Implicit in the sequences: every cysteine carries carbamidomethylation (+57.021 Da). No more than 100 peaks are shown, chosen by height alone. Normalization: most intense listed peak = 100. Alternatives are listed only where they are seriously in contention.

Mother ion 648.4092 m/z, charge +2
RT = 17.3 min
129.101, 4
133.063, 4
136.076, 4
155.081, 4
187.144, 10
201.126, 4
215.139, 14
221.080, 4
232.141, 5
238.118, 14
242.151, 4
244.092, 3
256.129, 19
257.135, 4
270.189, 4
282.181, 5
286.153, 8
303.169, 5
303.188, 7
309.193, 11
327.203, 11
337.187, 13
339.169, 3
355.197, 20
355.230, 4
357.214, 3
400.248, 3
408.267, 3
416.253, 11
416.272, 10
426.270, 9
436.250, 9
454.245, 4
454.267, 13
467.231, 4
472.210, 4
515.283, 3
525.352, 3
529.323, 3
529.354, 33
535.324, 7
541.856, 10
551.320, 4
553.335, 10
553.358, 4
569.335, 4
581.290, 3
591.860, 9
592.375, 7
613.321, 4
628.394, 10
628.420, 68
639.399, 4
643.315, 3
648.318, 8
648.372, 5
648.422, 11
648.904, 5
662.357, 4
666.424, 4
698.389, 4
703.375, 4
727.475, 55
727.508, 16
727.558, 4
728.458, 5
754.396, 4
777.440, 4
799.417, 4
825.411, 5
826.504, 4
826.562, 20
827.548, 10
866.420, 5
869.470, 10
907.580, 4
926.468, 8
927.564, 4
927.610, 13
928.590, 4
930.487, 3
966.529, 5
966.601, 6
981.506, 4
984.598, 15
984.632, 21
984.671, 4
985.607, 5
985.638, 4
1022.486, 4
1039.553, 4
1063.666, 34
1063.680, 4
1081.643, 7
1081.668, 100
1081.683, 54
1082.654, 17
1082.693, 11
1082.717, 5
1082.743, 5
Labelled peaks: 155.08: int. PG; 187.14: a2; 201.13: int. TV; 215.14: b2; 232.14: y2; 242.15: int. LAG; 256.13: int. TPG; 257.14: int. TPG M+1; 286.15: y3-NH3; 355.20: int. PGTV; 357.21: int. GTVV; 416.27: y4; 454.27: int. PGTVV; 529.35: y5; 551.32: b6-H2O; 553.34: int. PGTVVV; 569.34: b6; 591.86: y12++; 628.42: y6; 639.40: prec-H2O++; 727.48: y7; 826.56: y8; 927.61: y9; 966.60: y10-H2O; 984.63: y10; 985.64: y10 M+1; 1063.67: y11-H2O; 1081.67: y11
Peptide matches:
* ITPGTVVVILAGR (0.99)
Modifications: none
Chemical formula: C59H106N16O16
Monoisotopic mass: 1294.7973 Da
Intensity explained: 51%
Backbone bonds with an ion: 10 of 12
Protein: Large ribosomal subunit protein eL6 (A0AAF5CSH3)
Organism: Strongyloides stercoralis
Neutral mass: 1294.804 Da

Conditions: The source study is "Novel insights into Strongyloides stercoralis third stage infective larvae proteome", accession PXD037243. The sample analysed here came from Strongyloides stercoralis. Sample conditions: material: infective third-stage larvae (iL3); time: 3 days agar plate culture; extract: RapiGest SF in TEAB lysate, tryptic digest. The protein sample was treated with trypsin for digestion. Instrument: TripleTOF 5600.